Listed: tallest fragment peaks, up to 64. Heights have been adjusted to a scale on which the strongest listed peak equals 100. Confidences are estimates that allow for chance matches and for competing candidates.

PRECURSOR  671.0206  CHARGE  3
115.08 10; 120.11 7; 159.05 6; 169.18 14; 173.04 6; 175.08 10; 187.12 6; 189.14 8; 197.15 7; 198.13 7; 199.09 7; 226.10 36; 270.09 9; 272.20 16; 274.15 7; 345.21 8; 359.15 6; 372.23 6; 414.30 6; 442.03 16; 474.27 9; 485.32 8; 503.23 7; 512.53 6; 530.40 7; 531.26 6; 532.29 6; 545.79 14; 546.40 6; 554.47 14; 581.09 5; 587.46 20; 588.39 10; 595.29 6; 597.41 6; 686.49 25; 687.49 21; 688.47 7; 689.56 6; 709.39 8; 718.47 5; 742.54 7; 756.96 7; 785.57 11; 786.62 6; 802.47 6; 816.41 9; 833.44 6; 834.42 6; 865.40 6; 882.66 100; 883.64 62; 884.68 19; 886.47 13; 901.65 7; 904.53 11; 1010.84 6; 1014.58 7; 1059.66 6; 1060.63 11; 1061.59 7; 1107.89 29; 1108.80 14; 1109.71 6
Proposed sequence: DTAGSADASGAPQPVVLTVVR
Estimated probability: 99%
PTMs: none
Molecular formula: C85H143N25O31
Theoretical neutral mass: 2010.0382 Da
Cleavages seen: 12 of 20
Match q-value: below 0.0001
Organism: Toxoplasma gondii
Precursor neutral mass: 2010.040 Da
Peak assignments:
- y8, 882.66
- y8 iso1, 883.64
- y10, 1107.89
- y6, 686.49
- y5, 587.46
- y8^2, 442.03
- y10^2, 554.47
- y10 iso1, 1108.80
- b11-H2O, 886.47
- b11, 904.53
- y7, 785.57
- y1, 175.08
- y5 iso1, 588.39
- b3-H2O, 270.09
- y4, 474.27
- b6-H2O, 485.32
- a2, 189.14
- b4, 345.21
- b2-H2O, 199.09
- b6, 503.23
- y2, 274.15
- y7 iso1, 786.62
- y9, 1010.84
- b10, 833.44
- b5-H2O, 414.30

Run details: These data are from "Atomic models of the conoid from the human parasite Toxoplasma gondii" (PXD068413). The biological source of the sample is Toxoplasma gondii. Proteolysis: trypsin. Spectrometer: Orbitrap Eclipse. Low-resolution MS/MS; allow 0.5 m/z on fragment masses.